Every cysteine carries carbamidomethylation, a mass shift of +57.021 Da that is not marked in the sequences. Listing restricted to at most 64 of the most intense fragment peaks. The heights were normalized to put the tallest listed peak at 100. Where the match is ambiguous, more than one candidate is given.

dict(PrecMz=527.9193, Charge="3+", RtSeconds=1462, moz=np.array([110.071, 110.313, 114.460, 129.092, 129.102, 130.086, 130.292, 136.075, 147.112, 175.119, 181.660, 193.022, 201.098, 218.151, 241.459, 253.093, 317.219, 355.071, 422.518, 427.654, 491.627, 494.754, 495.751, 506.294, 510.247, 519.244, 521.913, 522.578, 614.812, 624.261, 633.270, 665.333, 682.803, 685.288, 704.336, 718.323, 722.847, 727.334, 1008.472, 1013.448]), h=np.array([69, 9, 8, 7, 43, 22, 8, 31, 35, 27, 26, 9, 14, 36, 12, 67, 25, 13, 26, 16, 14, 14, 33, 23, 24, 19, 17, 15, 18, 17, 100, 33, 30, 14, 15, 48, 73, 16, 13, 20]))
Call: HDTGYGHRPEDVAK, strong
Formula: C67H100N22O23 | Bond coverage: 6 of 13 | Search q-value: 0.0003 | Organism: Mycobacterium tuberculosis | Observed mass: 1580.736 Da | Order not fixed by the main ion series: G4-D11
Peak assignments:
147.11 → y1
218.15 → y2
317.22 → y3
614.81 → y11²⁺
665.33 → y12²⁺
722.85 → y13²⁺
253.09 → b2
633.27 → b11²⁺
682.80 → b12²⁺
718.32 → b13²⁺
129.10 → y1-H2O
130.09 → y1-NH3
624.26 → b11-H2O²⁺
521.91 → precursor-H2O³⁺
110.07 → Imm-H
136.08 → Imm-Y

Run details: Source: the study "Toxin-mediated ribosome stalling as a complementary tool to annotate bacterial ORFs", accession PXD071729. Organism: Mycobacterium tuberculosis H37Rv. The digesting enzyme was trypsin. Note that the instrument was Orbitrap Eclipse.